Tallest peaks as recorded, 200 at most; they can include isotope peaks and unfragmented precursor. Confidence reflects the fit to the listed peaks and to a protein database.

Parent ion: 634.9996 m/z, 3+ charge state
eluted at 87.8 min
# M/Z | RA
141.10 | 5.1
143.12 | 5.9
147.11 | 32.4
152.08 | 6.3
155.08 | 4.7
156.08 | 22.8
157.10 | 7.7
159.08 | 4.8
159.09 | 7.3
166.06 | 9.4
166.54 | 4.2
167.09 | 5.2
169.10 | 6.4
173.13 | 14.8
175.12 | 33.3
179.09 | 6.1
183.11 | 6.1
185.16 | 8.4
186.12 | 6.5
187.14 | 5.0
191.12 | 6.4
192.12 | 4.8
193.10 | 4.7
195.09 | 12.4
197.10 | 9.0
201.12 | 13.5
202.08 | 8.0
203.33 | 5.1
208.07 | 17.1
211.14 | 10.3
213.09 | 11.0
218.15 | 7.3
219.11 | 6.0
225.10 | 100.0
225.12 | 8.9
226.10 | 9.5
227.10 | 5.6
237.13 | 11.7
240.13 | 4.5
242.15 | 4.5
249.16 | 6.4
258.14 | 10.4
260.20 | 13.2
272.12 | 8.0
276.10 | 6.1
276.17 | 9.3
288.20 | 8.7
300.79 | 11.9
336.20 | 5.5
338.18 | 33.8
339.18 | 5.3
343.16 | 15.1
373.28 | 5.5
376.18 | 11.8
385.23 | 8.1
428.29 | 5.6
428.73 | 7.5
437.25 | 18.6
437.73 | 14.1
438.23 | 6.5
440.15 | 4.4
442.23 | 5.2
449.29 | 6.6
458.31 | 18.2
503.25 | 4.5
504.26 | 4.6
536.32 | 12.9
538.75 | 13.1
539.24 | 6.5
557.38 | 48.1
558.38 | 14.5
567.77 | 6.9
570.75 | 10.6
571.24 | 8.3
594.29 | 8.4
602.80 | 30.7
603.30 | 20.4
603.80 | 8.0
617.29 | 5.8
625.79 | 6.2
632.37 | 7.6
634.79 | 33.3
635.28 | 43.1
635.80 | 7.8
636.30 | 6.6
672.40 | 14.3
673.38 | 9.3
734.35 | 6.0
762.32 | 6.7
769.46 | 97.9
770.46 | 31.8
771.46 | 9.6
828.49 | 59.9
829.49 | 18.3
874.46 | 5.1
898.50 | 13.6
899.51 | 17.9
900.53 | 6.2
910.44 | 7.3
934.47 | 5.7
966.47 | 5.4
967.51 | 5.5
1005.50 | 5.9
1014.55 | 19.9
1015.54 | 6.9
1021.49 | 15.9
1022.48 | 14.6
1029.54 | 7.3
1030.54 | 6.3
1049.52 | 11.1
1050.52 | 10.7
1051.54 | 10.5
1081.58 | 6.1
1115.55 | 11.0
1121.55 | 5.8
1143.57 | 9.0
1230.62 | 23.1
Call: SHLVVHSNMEPDVGLLR
ID confidence: almost certain, 99%
PTMs: none
Theoretical neutral mass: 1901.9782 Da
Error: -0.6 ppm
Intensity explained: 43%
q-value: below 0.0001
Protein: 60 kDa lysophospholipase (Aspg, O88202)
Organism: Rattus norvegicus
Observed mass: 1901.977 Da
Residues the ladder does not order: S1-H2, G14-L15
Fragment matches:
- 157.10: int. VG
- 175.12: y1
- 197.10: a2
- 202.08: int. SN
- 213.09: int. PD
- 225.10: b2
- 226.10: b2+i
- 227.10: int. EP
- 237.13: int. VH
- 272.12: int. DVG
- 288.20: y2
- 336.20: int. VVH
- 338.18: b3
- 339.18: b3+i
- 385.23: y7(2+)
- 428.73: b8-H2O(2+)
- 437.25: b4
- 437.73: b8(2+)
- 438.23: b8(2+)+i
- 449.29: int. HLVV
- 458.31: y4
- 503.25: b9(2+)
- 536.32: b5
- 557.38: y5
- 558.38: y5+i
- 567.77: b10(2+)
- 672.40: y6
- 673.38: b6
- 769.46: y7
- 770.46: y7+i
- 874.46: b8
- 898.50: y8
- 1005.50: b9
- 1029.54: y9
- 1030.54: y9+i
- 1143.57: y10
- 1230.62: y11

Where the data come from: Sample: Rattus norvegicus. Cleavage enzyme: trypsin. Acquisition: HCD on Q Exactive.